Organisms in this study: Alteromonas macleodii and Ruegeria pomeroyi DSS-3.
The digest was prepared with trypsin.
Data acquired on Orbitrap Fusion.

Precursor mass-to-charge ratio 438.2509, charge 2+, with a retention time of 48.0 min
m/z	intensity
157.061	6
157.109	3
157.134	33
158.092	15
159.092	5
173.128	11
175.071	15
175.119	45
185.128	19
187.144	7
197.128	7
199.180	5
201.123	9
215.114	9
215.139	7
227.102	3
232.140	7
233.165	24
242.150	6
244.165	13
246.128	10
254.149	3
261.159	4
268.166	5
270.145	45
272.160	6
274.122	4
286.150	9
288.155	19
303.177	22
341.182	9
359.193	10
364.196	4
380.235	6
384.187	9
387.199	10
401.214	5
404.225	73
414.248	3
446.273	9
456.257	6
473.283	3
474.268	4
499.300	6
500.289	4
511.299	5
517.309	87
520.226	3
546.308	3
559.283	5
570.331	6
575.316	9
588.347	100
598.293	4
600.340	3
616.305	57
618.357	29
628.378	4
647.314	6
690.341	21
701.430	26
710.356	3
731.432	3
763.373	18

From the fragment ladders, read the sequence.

Charge 2+ and m/z 438.2509 put the neutral mass of the precursor at 874.487 Da.

y series, read from the C-terminus, beginning at water plus a proton (19.018):
y1 175.119: +156.101 = R
y2 232.140: +57.021 = G
y3 303.177: +71.037 = A
y4 404.225: +101.048 = T
y5 517.309: +113.084 = L/I
y6 588.347: +71.038 = A
y7 701.430: +113.083 = L/I
MH+ - last y ion: 174.06 = a mass that would fit S + S

b series, read from the N-terminus, starting from a proton (1.007):
b2 175.071: +174.064 = a mass that would fit S + S
b3 288.155: +113.084 = L/I
b4 359.193: +71.038 = A

Result: <174.064>LALTAGR, incomplete where a mass is shown. Leu and Ile weigh the same, so both are written L.

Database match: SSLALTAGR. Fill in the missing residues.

174.064 Da is SS, whose residues add up to 174.064.
Total: 874.487 Da calculated, 874.487 Da from the precursor.

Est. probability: 99%
Assigned peaks: 175.119 y1 | 232.140 y2 | 303.177 y3 | 404.225 y4 | 517.309 y5 | 588.347 y6 | 701.430 y7 | 175.071 b2 | 288.155 b3 | 359.193 b4 | 157.109 y1-18 | 158.092 y1-17 | 215.114 y2-17 | 286.150 y3-17 | 387.199 y4-17 | 499.300 y5-18 | 570.331 y6-18 | 157.061 b2-18 | 270.145 b3-18 | 341.182 b4-18 | 157.134 int. LA-28 | 173.128 int. SL-28 | 185.128 int. LA | 187.144 int. LT-28 | 197.128 int. LT-18 | 201.123 int. SL | 215.139 int. LT | 254.149 int. SLA-18 | 272.160 int. SLA